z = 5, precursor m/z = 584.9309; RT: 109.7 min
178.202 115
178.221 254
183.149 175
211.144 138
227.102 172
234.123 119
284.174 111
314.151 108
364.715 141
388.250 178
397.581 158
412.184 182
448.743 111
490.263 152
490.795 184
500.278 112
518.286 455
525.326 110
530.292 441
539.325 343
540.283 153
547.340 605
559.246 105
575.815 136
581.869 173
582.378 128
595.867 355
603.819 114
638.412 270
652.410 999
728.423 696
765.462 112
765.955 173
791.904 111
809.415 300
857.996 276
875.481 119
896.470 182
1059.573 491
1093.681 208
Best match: LPSLRKGEVLPLPEANFPSFPLPHHK
Match confidence: good, 90%
Modified residues: none; Molecular formula: C138H214N36O34; Theoretical neutral mass: 2919.6123 Da; Precursor mass error: +2.0 ppm; Cleavages seen: 12 of 25
Fragment matches: a2 (183.149); b2 (211.144); internal-PE (227.102); y2 (284.174); y6 2+ (364.715); b11 3+ (397.581); internal-PEAN (412.184); b9 2+ (490.795); y4 (518.286); y9 2+ (530.292); b10 2+ (547.340); b11 2+ (595.867); y10 2+ (603.819); b12 2+ (652.410); y6 (728.423); b14 2+ (765.462); y14 2+ (809.415); b16 2+ (857.996); y7 (875.481); y9 (1059.573); b10 (1093.681)

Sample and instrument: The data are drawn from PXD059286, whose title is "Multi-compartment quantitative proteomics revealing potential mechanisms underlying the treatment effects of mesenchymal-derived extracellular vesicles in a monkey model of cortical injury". The sample is from Macaca mulatta. Experimental condition: material: depleted plasma; health: cortical injury of primary motor cortex; time: 14 days after injury (before second infusion). Protein cleavage by trypsin. Acquisition details: instrument Orbitrap Fusion Lumos, fragmentation HCD.